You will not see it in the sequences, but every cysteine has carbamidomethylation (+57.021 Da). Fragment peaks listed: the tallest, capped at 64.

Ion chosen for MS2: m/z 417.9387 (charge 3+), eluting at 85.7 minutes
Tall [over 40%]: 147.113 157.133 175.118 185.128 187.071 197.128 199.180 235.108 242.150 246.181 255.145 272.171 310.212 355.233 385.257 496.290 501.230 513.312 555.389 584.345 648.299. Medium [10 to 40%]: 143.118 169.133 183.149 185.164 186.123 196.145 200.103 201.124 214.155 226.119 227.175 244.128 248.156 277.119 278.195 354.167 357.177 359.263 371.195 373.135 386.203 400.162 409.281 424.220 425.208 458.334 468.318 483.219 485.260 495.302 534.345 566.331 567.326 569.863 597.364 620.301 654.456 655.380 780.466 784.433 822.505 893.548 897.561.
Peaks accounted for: {"y1 +K": 147.113, "y2 +V": 246.181, "y3 +L": 359.263, "y4 +V": 458.334, "y5 +P": 555.389, "y5++": 278.195, "y6 +V": 654.456, "y10++": 534.345, "y11++ +A": 569.863, "b2 +LA": 185.128, "b3 +G": 242.150, "b4 +L": 355.233, "b9": 893.548, "b10-NH3++": 495.302, "a2": 157.133, "a3": 214.155, "internal PVL": 310.212, "internal AGLD": 357.177, "internal VPVL": 409.281}
Candidate peptides:
1. LAGLDKVPVLVK 0.99
Modifications: none | Formula: C59H106N14O15 | Bonds covered: 10 of 11 | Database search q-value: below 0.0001 | Protein's organism: Cupriavidus metallidurans | Neutral mass: 1250.794 Da
Further peaks fit a co-eluting peptide: LIQLEAAQLPR/3 at m/z 417.92, with y1 175.118, b2 227.175, y2 272.171, y3 385.257, b4 468.318, y4 513.312, b5 597.364, y7 784.433

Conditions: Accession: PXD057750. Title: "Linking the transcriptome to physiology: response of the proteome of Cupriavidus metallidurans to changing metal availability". The sample originates from Cupriavidus metallidurans CH34. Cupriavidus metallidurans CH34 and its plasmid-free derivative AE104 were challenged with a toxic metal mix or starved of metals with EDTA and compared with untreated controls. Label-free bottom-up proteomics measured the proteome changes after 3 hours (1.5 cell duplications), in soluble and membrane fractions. enzyme=trypsin. Instrument used: Orbitrap Exploris 480. Fragmentation used: HCD.